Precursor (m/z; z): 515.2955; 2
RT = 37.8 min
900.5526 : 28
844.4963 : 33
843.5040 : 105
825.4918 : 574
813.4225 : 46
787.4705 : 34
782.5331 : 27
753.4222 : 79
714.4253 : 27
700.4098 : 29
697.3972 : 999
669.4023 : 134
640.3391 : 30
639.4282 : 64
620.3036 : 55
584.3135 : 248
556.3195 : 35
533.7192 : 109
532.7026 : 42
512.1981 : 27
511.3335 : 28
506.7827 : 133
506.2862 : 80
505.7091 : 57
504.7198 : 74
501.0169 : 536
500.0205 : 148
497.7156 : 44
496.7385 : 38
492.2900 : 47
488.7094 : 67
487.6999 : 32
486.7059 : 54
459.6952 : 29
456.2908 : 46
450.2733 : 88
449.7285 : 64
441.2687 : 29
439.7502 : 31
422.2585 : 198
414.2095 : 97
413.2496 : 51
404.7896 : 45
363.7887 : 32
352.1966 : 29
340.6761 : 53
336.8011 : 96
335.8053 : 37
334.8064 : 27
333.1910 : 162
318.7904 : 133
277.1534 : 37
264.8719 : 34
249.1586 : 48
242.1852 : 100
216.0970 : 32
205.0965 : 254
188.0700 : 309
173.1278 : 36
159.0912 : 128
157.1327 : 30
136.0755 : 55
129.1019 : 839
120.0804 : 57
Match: GEARAVLKW (near certain)
Monoisotopic mass: 1028.5767 Da; Explained intensity: 44%; Backbone bonds with an ion: 5 of 8; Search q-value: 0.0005; Neutral mass: 1028.576 Da
Peak labels: imm(W) at 159.0912; y1+ at 205.0965; internal LK at 242.1852; y2+ at 333.1910; b8++ at 413.2496; b4+ at 414.2095; y7++ at 422.2585; p-H2O++ at 506.2862; p-NH3++ at 506.7827; a6+ at 556.3195; b6+ at 584.3135; a7+ at 669.4023; b7+ at 697.3972; b8+ at 825.4918

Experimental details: organism=Homo sapiens. HLA class I (W6/32) and class II (Tü39, L243) peptide complexes immunoaffinity purified from tissue; peptides analysed by reversed-phase nanoLC-MS/MS on LTQ Orbitrap, five technical replicates per sample; Proteome Discoverer search, unspecific cleavage, 5% FDR. The peptides were not produced by a protease digestion step. Spectra were recorded on LTQ Orbitrap using HCD fragmentation.